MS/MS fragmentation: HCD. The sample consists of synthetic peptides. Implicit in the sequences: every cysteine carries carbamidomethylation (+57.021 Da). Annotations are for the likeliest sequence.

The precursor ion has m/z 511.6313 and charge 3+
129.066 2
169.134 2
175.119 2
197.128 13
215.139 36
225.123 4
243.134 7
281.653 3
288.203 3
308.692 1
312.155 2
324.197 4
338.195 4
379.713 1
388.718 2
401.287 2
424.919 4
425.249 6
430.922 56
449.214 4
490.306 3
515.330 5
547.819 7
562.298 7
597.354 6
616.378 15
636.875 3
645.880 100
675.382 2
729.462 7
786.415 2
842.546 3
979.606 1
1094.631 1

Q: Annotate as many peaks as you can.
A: 175.119 (y1 +R), 288.203 (y2 +I), 401.287 (y3 +I), 515.330 (y4 +N), 616.378 (y5 +T), 308.692 (y5++), 729.462 (y6 +I), 842.546 (y7 +L), 979.606 (y8 +H), 490.306 (y8++), 1094.631 (y9 +D), 547.819 (y9++), 597.354 (y10++ +V), 645.880 (y11++ +P), 430.922 (y11+++), 243.134 (b2 +EI), 636.875 (y11-H2O++), 225.123 (b2-H2O), 786.415 (b7-H2O), 215.139 (a2), 169.134 (int(PV-CO)), 197.128 (int(PV)), 312.155 (int(PVD)), 449.214 (int(PVDH)), 562.298 (int(PVDHL)), 675.382 (int(PVDHLI))

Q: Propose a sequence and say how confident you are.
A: EIPVDHLITNIIR
How sure: 0.99
Other possibilities: none